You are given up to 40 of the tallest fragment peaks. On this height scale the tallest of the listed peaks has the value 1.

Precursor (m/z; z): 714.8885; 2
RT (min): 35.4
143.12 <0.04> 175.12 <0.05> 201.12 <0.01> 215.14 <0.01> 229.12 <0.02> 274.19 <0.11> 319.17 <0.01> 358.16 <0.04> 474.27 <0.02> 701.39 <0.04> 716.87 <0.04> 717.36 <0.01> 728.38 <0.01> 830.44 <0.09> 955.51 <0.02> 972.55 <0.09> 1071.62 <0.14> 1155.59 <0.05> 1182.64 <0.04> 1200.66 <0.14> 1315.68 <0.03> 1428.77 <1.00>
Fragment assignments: {"y1": 175.12, "a2": 201.12, "b2": 229.12, "y2": 274.19, "b3": 358.16, "y4": 474.27, "y6": 701.39, "b6": 728.38, "y7": 830.44, "b8": 955.51, "y8": 972.55, "y9": 1071.62, "b10": 1155.59, "y10-H2O": 1182.64, "y10": 1200.66, "y11": 1315.68, "p": 1428.77}
Leading candidate: LDEVK[+14.0157]EQVAEVR (confidence 90%)
Modified residues: methylation on K5
Theoretical neutral mass: 1427.7620 Da
Mass error: +0.3 ppm
Share of listed intensity explained: 94%
Bond coverage: 9 of 11
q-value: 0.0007
Species: Homo sapiens
Residues the ladder does not order: Q7-V8, A9-E10

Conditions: Biological source: Homo sapiens. Sample details: material: laser-microdissected glomeruli (FFPE kidney biopsy); clinical group: dense deposit disease. Proteolysis was carried out with trypsin.